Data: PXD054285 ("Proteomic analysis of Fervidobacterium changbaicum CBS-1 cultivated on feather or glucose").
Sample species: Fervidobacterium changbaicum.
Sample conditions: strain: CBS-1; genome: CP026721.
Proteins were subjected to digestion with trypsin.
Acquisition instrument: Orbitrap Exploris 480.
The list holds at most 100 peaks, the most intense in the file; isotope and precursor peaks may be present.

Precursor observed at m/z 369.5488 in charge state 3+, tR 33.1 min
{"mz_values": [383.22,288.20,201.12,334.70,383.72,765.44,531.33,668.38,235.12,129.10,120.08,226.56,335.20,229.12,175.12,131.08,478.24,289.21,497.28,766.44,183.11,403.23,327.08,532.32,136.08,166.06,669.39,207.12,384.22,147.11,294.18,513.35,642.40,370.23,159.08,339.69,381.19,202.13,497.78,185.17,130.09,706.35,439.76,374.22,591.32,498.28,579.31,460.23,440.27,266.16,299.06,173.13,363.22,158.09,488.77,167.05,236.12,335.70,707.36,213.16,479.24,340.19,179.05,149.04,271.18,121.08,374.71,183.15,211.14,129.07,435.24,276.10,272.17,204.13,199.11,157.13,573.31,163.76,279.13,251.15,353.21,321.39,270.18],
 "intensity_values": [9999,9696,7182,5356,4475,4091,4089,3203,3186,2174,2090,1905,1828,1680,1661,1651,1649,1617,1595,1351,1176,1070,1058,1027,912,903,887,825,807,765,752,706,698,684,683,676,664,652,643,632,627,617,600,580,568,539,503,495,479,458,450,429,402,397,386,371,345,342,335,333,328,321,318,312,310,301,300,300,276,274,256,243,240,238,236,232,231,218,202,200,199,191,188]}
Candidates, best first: {"LDLPHKDLR": "very strong"}
PTMs: none | Theoretical neutral mass: 1105.6244 Da | Precursor mass error: +0.2 ppm | Bond coverage: 8 of 8 | Protein's organism: Fervidobacterium changbaicum | Cleavage: one end was not made by the enzyme | Order not fixed by the main ion series: none
Annotated peaks: [(158.09, "y1-NH3+"), (175.12, "y1+"), (183.15, "internal LP-CO"), (201.12, "a2+"), (202.13, "a2+ 13C"), (207.12, "internal PH-CO"), (211.14, "internal LP"), (229.12, "b2+"), (235.12, "internal PH"), (236.12, "internal PH 13C"), (266.16, "y4++"), (271.18, "y2-NH3+"), (288.20, "y2+"), (289.21, "y2+ 13C"), (334.70, "y5++"), (335.20, "y5++ 13C"), (335.70, "y5++ 13C2"), (363.22, "internal PHK"), (374.22, "y6-H2O++"), (374.71, "y6-NH3++"), (381.19, "internal HKD"), (383.22, "y6++"), (383.72, "y6++ 13C"), (384.22, "y6++ 13C2"), (403.23, "y3+"), (439.76, "y7++"), (440.27, "y7++ 13C"), (478.24, "internal PHKD"), (479.24, "internal PHKD 13C"), (497.28, "y8++"), (497.78, "y8++ 13C"), (531.33, "y4+"), (591.32, "internal PHKDL"), (668.38, "y5+"), (669.39, "y5+ 13C"), (765.44, "y6+"), (766.44, "y6+ 13C")]